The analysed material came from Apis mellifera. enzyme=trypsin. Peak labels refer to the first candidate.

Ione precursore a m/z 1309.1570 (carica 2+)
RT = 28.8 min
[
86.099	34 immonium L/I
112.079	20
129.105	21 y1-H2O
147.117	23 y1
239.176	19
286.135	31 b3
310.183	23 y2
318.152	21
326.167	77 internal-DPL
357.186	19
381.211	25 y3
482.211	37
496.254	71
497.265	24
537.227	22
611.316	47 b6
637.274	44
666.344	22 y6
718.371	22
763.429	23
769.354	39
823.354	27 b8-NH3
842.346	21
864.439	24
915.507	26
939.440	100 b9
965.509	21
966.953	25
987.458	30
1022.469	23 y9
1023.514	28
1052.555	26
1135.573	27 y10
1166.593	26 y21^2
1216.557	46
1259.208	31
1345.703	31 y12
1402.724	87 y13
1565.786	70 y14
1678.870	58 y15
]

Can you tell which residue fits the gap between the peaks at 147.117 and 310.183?
With a residue mass of 163.063, tyrosine (Y) matches the gap of 163.066.

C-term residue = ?
Lysine [K].

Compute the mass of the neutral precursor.
2616.299 Da [(m/z − 1.00728) × 2].

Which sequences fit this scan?
IGDPLDDNVLYGPLLNQNAVDAYK (prob. 0.99)

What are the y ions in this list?
y1, y2, y3, y6, y9, y10, y12, y13, y14, y15 and y21.

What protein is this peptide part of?
aldehyde dehydrogenase (NAD(+)) (411140, A0A7M7R8K7), residues 347 to 370.

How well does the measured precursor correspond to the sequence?
Taking 1309.1609 as the calculated m/z, the error equals -2.9 ppm.

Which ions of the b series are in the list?
b3, b6 and b9.